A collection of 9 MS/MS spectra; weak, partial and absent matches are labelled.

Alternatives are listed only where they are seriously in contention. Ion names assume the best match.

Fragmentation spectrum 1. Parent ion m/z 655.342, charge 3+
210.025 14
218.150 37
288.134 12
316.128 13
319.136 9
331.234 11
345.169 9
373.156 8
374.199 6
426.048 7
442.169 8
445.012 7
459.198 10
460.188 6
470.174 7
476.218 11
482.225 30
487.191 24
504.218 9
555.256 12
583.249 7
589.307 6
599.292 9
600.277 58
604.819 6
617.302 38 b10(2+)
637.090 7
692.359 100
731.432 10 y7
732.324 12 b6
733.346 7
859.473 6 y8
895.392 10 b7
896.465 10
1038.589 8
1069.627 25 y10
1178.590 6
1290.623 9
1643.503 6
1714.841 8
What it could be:
1. DRESIMYPLQVIESVGK, fairly high, 90%
Modified residues: none
Theoretical neutral mass: 1963.0085 Da
Cleavages seen: 4 of 16

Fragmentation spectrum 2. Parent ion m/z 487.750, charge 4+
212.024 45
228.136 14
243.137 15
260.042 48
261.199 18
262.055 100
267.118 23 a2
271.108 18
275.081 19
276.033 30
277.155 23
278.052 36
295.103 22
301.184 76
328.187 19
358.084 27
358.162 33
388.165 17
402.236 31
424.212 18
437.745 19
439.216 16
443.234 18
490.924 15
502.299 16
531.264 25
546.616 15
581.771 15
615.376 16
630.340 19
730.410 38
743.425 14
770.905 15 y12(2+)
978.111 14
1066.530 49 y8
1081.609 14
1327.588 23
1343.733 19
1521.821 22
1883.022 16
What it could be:
1. MYLAQKFPENRFFEK, low, 60%

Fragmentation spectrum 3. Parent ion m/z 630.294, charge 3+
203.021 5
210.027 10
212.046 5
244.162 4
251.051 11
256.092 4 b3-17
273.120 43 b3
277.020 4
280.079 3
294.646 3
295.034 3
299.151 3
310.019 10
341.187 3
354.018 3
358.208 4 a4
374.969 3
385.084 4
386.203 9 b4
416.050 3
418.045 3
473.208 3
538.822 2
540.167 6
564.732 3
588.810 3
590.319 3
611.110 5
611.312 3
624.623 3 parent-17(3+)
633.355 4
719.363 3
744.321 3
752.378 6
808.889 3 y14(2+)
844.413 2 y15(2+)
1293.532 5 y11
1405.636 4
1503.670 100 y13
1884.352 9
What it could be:
1. SNALPLTEDDGDERNSR, fairly high, 90%
Modified residues: none
Theoretical neutral mass: 1887.8559 Da
Cleavages seen: 4 of 16

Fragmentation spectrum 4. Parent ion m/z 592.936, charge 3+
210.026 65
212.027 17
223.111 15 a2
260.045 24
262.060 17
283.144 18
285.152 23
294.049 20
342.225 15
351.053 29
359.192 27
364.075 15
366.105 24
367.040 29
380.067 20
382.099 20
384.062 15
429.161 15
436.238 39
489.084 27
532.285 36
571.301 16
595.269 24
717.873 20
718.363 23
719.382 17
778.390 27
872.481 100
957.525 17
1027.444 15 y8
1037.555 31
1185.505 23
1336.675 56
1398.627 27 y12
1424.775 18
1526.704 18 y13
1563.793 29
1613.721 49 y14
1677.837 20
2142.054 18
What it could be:
1. YSQGNSLRDMFDSEK, fairly high, 90%
Modified residues: none
Theoretical neutral mass: 1775.7785 Da
Cleavages seen: 4 of 14

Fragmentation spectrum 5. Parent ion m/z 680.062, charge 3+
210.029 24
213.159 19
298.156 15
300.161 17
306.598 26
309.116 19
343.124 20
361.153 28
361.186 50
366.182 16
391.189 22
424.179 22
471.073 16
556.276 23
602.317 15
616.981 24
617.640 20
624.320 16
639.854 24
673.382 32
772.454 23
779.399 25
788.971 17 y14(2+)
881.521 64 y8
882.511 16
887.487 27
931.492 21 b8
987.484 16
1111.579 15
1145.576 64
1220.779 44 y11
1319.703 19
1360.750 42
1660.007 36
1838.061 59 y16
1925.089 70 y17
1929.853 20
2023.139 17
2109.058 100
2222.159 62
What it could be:
1. ISNFDQLLILPPVRDAVK, fairly high, 90%
Modified residues: none
Theoretical neutral mass: 2037.1623 Da
Cleavages seen: 6 of 17

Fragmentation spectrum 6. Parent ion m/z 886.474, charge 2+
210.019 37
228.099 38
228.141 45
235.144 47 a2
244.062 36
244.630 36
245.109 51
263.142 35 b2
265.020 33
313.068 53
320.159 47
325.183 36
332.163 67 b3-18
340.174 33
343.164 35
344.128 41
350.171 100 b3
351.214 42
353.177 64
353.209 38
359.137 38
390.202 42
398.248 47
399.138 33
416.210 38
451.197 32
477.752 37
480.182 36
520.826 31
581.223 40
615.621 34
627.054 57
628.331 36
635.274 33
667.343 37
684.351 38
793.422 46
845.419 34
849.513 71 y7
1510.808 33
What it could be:
1. VYSLGNSAMTYLLALR, low, 60%

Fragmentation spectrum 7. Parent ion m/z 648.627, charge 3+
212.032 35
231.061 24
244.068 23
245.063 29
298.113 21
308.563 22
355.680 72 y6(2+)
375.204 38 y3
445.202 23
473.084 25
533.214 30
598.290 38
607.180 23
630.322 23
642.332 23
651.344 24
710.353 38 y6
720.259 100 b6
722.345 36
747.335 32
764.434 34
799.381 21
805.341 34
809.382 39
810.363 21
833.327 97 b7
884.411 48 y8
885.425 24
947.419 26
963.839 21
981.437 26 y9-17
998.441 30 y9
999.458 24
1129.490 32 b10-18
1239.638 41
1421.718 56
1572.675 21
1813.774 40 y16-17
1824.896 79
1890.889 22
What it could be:
1. IDEC[Carbamidomethyl]SDLLNSSTSFNNK, fairly high, 90%
Modified residues: carbamidomethylation on C4
Theoretical neutral mass: 1942.8578 Da
Cleavages seen: 6 of 16

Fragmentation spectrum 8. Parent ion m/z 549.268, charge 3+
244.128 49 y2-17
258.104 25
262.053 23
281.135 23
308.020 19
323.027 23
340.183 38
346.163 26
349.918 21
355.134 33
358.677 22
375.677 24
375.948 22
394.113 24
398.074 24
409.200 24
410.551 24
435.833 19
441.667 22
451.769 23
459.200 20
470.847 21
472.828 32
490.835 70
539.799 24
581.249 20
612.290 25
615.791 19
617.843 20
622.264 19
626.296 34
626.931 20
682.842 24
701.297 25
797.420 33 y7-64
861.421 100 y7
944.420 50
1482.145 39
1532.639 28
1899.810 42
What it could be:
1. VVTNDNAAPEQM[Oxidation]VNK, low, 60%

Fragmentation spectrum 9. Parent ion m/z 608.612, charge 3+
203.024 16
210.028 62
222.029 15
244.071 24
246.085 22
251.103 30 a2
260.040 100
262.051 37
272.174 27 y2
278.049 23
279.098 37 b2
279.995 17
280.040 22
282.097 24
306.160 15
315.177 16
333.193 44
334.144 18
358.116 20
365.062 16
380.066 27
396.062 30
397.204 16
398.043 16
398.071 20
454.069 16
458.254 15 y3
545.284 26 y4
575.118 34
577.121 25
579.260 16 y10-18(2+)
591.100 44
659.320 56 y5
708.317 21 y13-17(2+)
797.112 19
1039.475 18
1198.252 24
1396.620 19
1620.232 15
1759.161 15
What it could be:
1. YDIGSLGDDTQNSWPR, fairly high, 90%
Modified residues: none
Theoretical neutral mass: 1822.8122 Da
Cleavages seen: 5 of 15

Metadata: Sample organism: Saccharomyces cerevisiae. Proteolysis was carried out with trypsin. The peptides were measured on impact II. Multiply charged fragments may be listed at their singly charged m/z, since the data were charge-deconvoluted.